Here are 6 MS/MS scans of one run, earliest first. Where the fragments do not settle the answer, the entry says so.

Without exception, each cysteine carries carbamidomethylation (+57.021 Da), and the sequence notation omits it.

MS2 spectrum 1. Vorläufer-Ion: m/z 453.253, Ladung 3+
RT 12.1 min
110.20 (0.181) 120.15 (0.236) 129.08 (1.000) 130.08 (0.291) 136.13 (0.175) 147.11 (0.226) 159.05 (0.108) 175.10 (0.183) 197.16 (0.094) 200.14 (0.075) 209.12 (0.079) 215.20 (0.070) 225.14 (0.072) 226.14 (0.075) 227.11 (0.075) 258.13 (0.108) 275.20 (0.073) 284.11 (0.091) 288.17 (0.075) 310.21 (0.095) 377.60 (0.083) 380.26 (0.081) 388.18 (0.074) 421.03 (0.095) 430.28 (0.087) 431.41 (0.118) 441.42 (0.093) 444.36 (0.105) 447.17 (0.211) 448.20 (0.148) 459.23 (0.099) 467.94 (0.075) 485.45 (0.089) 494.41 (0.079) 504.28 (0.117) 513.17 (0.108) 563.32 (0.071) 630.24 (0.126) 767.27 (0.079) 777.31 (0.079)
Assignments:
| m/z | ion |
|---|---|
| 129.08 | y1-H2O |
| 147.11 | y1 |
| 200.14 | b2 |
| 284.11 | b6-H2O++ |
Rank 1: QAADKAREDLLK
Confidence in the match: 0.50
Also possible: SGPGSQLNTKLQK, 0.25; another sequence or form, 0.25
Another sequence also explains some of the peaks.
Precursor neutral mass: 1356.737 Da

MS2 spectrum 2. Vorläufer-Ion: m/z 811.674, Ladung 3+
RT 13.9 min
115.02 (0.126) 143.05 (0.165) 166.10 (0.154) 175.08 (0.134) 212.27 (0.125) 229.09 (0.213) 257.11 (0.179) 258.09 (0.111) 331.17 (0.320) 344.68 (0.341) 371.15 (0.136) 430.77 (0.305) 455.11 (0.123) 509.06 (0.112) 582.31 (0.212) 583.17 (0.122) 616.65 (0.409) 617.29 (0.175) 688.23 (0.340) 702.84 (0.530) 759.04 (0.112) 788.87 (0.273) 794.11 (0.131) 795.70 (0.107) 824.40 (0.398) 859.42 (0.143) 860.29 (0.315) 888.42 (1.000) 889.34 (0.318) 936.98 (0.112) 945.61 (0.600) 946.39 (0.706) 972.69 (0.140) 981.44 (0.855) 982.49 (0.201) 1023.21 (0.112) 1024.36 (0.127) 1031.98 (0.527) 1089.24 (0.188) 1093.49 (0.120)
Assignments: none
Rank 1: none found
Precursor neutral mass: 2432.000 Da

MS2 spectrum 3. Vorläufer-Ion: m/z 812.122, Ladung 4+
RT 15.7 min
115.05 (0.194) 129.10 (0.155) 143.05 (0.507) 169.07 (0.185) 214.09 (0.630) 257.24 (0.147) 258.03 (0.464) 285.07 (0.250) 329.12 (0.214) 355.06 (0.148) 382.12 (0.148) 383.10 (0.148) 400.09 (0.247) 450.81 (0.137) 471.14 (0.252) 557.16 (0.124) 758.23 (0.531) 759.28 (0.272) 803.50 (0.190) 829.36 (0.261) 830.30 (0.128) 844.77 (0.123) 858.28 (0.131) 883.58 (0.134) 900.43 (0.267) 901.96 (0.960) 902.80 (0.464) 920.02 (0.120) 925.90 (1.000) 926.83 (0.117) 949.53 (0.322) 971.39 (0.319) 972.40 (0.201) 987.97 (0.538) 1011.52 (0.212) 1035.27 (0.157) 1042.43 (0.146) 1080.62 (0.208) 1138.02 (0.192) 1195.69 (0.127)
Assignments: none
Rank 1: unassigned
Precursor neutral mass: 3244.459 Da

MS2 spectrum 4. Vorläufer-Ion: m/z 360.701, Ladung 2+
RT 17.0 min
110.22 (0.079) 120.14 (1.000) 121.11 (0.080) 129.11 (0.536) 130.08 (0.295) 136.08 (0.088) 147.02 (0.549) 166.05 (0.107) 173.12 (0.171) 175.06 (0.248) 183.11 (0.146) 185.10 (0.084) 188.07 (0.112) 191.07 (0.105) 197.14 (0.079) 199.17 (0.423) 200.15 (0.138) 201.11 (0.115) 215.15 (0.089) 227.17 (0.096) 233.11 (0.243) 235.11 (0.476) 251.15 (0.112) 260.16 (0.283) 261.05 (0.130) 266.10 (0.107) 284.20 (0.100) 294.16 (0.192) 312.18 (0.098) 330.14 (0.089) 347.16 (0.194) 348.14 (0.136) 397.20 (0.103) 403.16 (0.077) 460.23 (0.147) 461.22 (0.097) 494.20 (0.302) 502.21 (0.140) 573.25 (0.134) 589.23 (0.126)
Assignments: none
Rank 1: no peptide assigned
Precursor neutral mass: 719.387 Da

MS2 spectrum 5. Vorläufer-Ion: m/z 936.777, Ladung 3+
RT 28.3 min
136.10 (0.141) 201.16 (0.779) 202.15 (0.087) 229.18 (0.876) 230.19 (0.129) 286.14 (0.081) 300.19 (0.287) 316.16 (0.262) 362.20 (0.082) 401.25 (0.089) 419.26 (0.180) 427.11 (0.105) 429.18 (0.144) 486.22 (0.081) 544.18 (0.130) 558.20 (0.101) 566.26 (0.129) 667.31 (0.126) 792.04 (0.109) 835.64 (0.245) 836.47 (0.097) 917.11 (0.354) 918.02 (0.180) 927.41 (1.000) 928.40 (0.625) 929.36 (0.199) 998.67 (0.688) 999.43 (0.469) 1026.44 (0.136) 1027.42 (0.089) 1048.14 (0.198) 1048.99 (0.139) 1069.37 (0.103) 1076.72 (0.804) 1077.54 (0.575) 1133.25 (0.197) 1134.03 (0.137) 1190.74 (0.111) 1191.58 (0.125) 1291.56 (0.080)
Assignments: none
Rank 1: none found
Precursor neutral mass: 2807.309 Da

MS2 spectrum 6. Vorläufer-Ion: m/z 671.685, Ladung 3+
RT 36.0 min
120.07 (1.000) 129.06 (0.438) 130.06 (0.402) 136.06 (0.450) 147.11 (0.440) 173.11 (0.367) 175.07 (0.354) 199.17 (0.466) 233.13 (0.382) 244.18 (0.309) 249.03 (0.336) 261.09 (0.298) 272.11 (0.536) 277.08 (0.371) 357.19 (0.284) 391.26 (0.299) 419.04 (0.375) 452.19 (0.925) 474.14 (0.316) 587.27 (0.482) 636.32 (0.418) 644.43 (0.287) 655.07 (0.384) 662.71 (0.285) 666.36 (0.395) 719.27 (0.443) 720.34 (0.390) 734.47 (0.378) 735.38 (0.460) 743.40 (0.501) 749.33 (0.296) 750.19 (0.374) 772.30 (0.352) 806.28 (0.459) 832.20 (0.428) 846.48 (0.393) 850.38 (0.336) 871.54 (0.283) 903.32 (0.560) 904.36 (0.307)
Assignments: none
Rank 1: unknown
Precursor neutral mass: 2012.033 Da

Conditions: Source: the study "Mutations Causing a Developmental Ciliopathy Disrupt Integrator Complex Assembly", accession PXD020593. Species listed for the study: Drosophila melanogaster and Homo sapiens. The study identifies INTS13 germline variants in families with an oral-facial-digital ciliopathy and tests how they affect Integrator complex assembly. These runs are affinity pull-downs from nuclear extracts of S2 cells expressing tagged wild-type INTS13, the two patient-derived INTS13 variants, or INTS15, compared with control pull-downs, to identify co-purifying Integrator subunits. Digestion: trypsin. Instrument used: Orbitrap Fusion. Fragment m/z values are accurate only to about 0.5.